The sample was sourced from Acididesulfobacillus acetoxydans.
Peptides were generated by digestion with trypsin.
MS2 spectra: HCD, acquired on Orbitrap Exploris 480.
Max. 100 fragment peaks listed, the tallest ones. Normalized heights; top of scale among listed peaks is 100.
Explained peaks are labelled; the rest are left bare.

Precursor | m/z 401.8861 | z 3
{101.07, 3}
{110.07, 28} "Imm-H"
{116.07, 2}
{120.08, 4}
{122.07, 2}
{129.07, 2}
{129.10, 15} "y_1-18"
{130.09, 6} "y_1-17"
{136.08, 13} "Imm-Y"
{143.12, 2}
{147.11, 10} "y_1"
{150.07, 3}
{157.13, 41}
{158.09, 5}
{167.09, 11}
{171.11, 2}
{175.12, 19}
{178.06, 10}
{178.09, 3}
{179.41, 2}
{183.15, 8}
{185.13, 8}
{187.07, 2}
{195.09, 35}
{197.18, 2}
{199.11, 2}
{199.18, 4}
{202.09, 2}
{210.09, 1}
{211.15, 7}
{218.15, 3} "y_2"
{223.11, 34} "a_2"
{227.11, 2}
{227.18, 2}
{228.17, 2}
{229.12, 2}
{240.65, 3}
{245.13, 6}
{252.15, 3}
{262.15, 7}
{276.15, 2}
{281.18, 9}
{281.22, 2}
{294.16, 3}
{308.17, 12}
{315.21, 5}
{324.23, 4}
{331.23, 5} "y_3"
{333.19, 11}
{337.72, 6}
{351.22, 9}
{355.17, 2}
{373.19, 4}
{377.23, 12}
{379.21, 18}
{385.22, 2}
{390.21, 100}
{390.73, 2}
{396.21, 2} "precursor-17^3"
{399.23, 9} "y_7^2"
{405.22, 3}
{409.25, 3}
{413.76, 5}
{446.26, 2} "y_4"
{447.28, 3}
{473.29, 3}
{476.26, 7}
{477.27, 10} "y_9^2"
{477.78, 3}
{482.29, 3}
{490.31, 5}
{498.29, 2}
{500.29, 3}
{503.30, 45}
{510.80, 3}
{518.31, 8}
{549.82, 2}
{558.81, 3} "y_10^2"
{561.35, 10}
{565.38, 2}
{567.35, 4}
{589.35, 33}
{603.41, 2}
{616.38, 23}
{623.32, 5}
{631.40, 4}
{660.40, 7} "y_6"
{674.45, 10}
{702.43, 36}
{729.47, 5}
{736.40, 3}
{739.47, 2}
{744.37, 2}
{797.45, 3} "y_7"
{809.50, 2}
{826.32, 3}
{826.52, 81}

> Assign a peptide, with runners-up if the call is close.
SYGVHTLDLAK
Assignment confidence: confident, 99%
Alternatives: none close
Another precursor seems to contribute: ALGHPILLGASR/3 at m/z 402.24, with y_1 175.12, b_2 185.13, y_2 262.15, y_3 333.19, b_4 379.21, y_4 390.21, b_5 476.26, y_5 503.30, b_6 589.35, y_6 616.38, b_7 702.43, y_7 729.47, y_8 826.52